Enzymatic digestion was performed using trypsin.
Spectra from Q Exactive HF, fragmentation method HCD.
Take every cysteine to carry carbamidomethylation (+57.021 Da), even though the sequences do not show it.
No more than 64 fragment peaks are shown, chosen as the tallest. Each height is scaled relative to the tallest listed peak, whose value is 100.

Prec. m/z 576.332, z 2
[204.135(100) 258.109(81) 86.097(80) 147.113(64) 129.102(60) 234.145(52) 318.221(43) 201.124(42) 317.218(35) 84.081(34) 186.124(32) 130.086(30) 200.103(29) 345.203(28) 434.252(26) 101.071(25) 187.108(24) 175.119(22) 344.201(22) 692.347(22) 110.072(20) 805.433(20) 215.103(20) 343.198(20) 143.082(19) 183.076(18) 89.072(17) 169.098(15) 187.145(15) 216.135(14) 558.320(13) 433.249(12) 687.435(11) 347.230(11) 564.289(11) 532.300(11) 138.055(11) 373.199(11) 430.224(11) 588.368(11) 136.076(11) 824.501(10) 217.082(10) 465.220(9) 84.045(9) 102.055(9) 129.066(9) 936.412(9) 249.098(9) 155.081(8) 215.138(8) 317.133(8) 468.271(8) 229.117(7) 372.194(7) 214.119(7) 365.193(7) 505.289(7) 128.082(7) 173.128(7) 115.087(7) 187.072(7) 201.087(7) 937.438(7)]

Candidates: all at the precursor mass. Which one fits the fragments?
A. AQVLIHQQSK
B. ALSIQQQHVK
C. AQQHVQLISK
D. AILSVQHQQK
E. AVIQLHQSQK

C fits best.

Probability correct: 0.99
Ion assignments: 84.045 [immonium Q-NH3], 84.081 [immonium K-NH3], 86.097 [immonium L/I], 101.071 [immonium Q], 110.072 [immonium H], 129.102 [y1-H2O+], 130.086 [y1-NH3+], 147.113 [y1+], 183.076 [b2-NH3+], 200.103 [b2+], 216.135 [y2-H2O+], 234.145 [y2+], 347.230 [y3+], 365.193 [QHV internal], 465.220 [b4+], 468.271 [y8-NH3++], 532.300 [y9-NH3++], 564.289 [b5+], 588.368 [y5+], 687.435 [y6+], 692.347 [b6+], 805.433 [b7+], 824.501 [y7+]